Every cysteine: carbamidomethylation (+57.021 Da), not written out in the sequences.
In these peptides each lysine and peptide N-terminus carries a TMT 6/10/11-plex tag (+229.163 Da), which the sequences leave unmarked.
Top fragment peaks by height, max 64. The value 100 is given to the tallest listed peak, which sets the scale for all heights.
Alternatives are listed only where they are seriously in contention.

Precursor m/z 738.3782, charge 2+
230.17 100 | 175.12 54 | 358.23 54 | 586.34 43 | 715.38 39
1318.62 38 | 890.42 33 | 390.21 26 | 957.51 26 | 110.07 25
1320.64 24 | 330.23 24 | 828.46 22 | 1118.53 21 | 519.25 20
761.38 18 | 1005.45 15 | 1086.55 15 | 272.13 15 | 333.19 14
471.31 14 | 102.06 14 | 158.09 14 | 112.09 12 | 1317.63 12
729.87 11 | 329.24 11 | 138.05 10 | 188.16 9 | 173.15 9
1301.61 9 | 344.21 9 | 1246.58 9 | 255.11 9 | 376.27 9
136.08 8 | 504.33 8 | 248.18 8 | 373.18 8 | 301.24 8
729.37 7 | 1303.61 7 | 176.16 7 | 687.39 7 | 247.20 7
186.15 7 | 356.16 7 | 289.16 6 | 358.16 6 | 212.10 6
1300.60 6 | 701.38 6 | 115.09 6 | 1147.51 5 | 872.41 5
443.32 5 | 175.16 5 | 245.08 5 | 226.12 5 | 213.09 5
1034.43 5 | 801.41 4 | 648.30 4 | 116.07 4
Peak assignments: 102.06 -> imm. E; 112.09 -> imm. R-NH3; 158.09 -> y1-NH3; 175.12 -> y1; 230.17 -> whole tag; 245.08 -> int DE; 272.13 -> y2-NH3; 289.16 -> y2; 330.23 -> a1; 358.16 -> int IDE; 358.23 -> b1; 373.18 -> y3-NH3; 390.21 -> y3; 443.32 -> a2; 471.31 -> b2; 519.25 -> y4; 586.34 -> b3; 648.30 -> y5; 687.39 -> a4; 715.38 -> b4; 729.37 -> prec-H2O++; 729.87 -> prec-NH3++; 761.38 -> y6; 828.46 -> b5; 872.41 -> y7-H2O; 890.42 -> y7; 957.51 -> b6; 1005.45 -> y8; 1086.55 -> b7; 1118.53 -> y9
Possible sequences: {"QIDELEETNR": "99%"}
Modifications: only the fixed ones; Precursor error: -3.2 ppm; Matched intensity: 67%; Backbone bonds with an ion: 9 of 9; Protein: Filamin A-interacting protein 1-like (Filip1l, Q6P6L0); Location: 331-340; Taxon: Mus musculus; Neutral mass: 1474.742 Da; Stretches of unproven order: none

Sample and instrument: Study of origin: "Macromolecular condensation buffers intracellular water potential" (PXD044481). The sample was sourced from Mus musculus. Experimental condition: material: primary lung fibroblasts; tmt channels: control, hypoosmotic, hyperosmotic, low temperature, high temperature (duplicates) mixed in one run. Proteolysis: trypsin. Fragmentation by HCD; spectra measured on Q Exactive.